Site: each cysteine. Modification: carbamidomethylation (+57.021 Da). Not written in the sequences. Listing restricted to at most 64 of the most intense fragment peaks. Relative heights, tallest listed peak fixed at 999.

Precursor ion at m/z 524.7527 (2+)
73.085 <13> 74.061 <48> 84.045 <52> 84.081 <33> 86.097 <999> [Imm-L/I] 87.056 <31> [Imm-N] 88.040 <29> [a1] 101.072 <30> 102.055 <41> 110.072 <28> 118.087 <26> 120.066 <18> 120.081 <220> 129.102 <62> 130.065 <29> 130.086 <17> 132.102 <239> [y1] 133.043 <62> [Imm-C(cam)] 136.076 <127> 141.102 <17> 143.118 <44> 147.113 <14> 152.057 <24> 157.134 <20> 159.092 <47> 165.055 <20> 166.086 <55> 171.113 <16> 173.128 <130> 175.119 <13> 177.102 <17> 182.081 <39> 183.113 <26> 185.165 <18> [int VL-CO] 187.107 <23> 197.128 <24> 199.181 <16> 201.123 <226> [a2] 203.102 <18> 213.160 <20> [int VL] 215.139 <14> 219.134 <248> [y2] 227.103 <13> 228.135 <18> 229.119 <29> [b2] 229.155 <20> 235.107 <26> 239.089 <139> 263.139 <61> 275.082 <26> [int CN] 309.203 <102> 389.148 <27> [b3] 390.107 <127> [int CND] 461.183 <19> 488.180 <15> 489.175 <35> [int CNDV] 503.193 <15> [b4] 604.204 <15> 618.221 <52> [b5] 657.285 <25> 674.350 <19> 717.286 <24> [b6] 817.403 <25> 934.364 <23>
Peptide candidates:
* DICNDVLSL (99%)
Modified residues: only the fixed ones; Elemental formula: C43H73N11O17S; Error: +0.2 ppm; Share of listed intensity explained: 54%; Cleavages seen: 7 of 8; From protein: 14-3-3 protein zeta/delta (Ywhaz, P63101); Location: 92-100; Precursor neutral mass: 1047.491 Da; Order taken from the database: D1-I2

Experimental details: Organism: Mus musculus. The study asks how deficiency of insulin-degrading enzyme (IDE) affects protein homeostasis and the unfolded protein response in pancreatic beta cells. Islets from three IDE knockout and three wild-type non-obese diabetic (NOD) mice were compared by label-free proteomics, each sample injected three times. Experimental condition: strain: NOD; material: pancreatic islets. Digestion was done with trypsin. For these measurements the instrument was timsTOF. These are deconvoluted peaks, so an ion of higher charge, the precursor included, can appear at its 1+ m/z.